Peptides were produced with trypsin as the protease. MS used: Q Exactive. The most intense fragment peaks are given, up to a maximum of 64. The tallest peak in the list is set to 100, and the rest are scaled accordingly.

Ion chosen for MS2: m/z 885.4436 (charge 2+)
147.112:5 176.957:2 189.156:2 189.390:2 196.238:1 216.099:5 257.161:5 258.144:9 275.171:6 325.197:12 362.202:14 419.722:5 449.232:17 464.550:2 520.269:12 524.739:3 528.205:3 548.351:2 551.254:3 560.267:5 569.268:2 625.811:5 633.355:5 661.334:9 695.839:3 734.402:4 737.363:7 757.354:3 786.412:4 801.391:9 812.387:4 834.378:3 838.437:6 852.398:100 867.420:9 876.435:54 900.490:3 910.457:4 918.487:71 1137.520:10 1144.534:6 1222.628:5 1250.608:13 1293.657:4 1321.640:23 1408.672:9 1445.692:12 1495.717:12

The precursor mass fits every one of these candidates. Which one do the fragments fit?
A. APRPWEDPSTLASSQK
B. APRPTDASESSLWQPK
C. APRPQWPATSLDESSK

Option A.

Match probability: 99%
Matched peaks:
  147.112 y1
  275.171 y2
  362.202 y3
  449.232 y4
  520.269 y5
  633.355 y6
  734.402 y7
  918.487 y9
  1445.692 y13
  801.391 y14^2
  325.197 b3
  737.363 b6
  852.398 b7
  1137.520 b10
  569.268 b10^2
  1250.608 b11
  625.811 b11^2
  1321.640 b12
  661.334 b12^2
  1408.672 b13
  1495.717 b14
  812.387 b15^2
  257.161 y2-H2O
  258.144 y2-NH3
  1144.534 y11-H2O
  834.378 b7-H2O
  560.267 b10-H2O^2
  695.839 b13-H2O^2
  1293.657 a12
  876.435 p-H2O^2
  216.099 int SQ
  528.205 int PWED